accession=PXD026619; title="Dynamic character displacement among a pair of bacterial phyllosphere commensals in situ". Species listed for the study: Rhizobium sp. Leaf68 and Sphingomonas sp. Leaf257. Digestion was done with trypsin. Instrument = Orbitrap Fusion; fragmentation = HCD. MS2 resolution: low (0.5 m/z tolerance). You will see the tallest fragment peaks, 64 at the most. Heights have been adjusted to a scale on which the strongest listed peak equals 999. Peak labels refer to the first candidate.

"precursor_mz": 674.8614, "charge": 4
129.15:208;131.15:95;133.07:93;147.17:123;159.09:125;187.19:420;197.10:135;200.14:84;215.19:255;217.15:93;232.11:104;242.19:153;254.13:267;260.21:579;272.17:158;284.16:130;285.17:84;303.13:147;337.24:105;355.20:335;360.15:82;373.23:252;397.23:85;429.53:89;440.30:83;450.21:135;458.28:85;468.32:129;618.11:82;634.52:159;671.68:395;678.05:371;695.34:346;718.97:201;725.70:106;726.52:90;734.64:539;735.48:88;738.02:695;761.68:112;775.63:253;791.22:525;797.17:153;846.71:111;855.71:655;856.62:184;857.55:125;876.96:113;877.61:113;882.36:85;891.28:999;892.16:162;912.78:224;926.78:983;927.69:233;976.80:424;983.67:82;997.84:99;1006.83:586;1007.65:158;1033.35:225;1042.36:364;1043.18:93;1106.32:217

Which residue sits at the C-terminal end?
K, that is, lysine.

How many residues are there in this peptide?
The peptide is 26 residues long.

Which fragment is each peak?
147.17 → y_1 +K
260.21 → y_2 +L
983.67 → y_9
634.52 → y_11 2+ +HF
678.05 → y_12 2+ +S
734.64 → y_13 2+ +I
791.22 → y_14 2+ +I
891.28 → y_16 2+ +AE
1006.83 → y_18 2+ +C[+57.0215]A
1042.36 → y_19 2+ +A
695.34 → y_19 3+
718.97 → y_20 3+ +A
1106.32 → y_21 2+ +G
738.02 → y_21 3+
159.09 → b_2 +AS
272.17 → b_3 +L
373.23 → b_4 +T
129.15 → y_1-H2O
242.19 → y_2-H2O
355.20 → b_4-H2O
468.32 → b_5-H2O
912.78 → b_19-H2O 2+
671.68 → y_18 3+ or b_14 2+
855.71 → y_7 or y_15 2+
926.78 → y_8 or y_17 2+

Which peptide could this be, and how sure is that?
ASLTLGAAC[+57.0215]AAEIISHFGARPQVDLK
ID confidence: almost certain
Runners-up: none